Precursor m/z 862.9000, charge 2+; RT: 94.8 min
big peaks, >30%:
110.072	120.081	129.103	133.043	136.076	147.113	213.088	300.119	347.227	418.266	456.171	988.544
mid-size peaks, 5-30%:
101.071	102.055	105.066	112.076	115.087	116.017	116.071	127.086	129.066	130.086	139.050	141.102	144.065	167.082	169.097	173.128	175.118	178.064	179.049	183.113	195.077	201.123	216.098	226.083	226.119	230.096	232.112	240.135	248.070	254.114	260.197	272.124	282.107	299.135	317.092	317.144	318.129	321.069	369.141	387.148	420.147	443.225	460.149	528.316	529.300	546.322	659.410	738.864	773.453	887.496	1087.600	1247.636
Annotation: 147.11 = y1 | 260.20 = y2 | 347.23 = y3 | 418.27 = y4 | 546.32 = y5 | 659.41 = y6 | 773.45 = y7 | 887.50 = y8 | 988.54 = y9 | 1087.60 = y10 | 1247.64 = y11 | 144.07 = b1 | 318.13 = b3 | 129.10 = y1-H2O | 130.09 = y1-NH3 | 528.32 = y5-H2O | 529.30 = y5-NH3 | 213.09 = b2-H2O | 300.12 = b3-H2O | 460.15 = b4-H2O | 116.07 = a1 | 443.23 = int. TNNL | 101.07 = imm(Q) | 133.04 = imm(C(cam))
Best candidate: [+42.0106]-TSSC[+57.0215]C[+57.0215]VTNNLQASLK
Certainty: very strong
Mods: acetylation on the N-terminus, carbamidomethylation on C4 and carbamidomethylation on C5
Formula: C68H117N21O27S2
Share of listed intensity explained: 50%
Protein: Keratin, type I cuticular Ha2 (KRT32, Q14532)
Position in protein: 2-16
Organism: Homo sapiens
Neutral mass: 1723.785 Da
Order not shown by the fragments: none

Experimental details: The specimen is from Homo sapiens. Recorded for this sample: material: peripheral blood mononuclear cells; treatment: inflammatory stimulation; extract: nuclear proteins; method: Q Exactive LC-MS/MS. enzyme=trypsin. Peptides were fragmented with HCD.